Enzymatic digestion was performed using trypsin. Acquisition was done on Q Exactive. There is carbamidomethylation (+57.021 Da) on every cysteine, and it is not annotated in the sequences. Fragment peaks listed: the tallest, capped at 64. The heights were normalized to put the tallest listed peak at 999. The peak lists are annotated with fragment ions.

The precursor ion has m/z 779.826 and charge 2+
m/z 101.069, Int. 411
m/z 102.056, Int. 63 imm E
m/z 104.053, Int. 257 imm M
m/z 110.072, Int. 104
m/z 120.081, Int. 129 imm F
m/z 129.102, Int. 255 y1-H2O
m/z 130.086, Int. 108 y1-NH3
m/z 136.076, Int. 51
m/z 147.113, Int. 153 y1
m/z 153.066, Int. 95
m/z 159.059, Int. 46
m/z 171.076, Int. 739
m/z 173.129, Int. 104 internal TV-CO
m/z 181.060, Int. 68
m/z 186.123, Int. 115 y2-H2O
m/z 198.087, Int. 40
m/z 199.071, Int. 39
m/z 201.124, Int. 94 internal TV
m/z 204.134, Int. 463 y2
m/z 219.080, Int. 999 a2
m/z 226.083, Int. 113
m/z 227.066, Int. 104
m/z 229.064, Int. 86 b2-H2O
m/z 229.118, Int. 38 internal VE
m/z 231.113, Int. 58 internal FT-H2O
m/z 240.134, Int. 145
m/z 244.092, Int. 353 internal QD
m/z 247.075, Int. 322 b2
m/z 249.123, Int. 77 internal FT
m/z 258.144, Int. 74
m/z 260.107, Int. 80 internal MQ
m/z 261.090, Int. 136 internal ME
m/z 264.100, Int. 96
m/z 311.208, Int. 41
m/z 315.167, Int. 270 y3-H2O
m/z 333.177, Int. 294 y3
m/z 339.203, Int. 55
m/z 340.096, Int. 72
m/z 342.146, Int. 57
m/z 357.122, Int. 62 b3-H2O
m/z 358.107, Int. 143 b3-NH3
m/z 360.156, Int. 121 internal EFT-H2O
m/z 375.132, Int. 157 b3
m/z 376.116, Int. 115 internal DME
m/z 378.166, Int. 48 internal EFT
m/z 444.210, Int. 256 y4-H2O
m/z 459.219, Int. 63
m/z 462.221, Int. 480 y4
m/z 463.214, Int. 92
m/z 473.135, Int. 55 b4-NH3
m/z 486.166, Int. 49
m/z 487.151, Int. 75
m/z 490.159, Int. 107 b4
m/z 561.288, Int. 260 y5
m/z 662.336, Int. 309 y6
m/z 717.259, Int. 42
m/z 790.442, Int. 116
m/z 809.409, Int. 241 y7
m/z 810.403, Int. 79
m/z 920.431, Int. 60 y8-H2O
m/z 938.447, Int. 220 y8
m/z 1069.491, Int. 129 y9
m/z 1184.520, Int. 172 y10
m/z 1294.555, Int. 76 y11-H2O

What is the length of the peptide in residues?
The peptide is 13 residues long.

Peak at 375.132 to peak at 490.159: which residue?
Taking the difference yields 115.027, in agreement with aspartate (D), residue mass 115.027.

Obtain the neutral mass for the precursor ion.
1557.637 Da, obtained as 2 × (m/z − 1.00728).

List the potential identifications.
DMQDMEFTVEEGK
Match probability: 99%

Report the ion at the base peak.
The signal at m/z 219.080 is annotated a2: the first 2 residues (DM), charge 1+, minus CO.

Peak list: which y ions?
y1, y2, y3, y4, y5, y6, y7, y8, y9 and y10.

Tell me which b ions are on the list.
b2, b3 and b4.